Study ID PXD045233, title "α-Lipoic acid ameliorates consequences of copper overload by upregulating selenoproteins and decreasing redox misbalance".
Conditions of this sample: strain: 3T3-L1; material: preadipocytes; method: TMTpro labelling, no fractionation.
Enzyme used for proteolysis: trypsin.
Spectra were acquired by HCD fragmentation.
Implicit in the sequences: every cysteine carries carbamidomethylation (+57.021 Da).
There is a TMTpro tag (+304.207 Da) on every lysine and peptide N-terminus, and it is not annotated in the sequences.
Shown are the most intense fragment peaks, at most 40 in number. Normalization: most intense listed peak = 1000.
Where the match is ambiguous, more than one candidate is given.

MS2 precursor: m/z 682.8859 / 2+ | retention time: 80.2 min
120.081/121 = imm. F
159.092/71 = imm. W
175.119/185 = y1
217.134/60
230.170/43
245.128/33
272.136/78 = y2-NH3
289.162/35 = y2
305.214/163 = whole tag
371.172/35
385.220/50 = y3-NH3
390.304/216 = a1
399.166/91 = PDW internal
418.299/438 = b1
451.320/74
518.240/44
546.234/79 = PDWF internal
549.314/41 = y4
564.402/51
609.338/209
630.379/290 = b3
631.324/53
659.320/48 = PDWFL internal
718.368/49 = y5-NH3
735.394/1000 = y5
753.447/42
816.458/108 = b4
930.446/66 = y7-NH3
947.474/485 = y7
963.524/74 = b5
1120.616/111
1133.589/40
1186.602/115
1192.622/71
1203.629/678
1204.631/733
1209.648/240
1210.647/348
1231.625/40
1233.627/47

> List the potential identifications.
IPDWFLNR
Probability correct: 99%

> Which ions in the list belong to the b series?
b1, b3, b4 and b5.

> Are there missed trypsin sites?
No missed sites.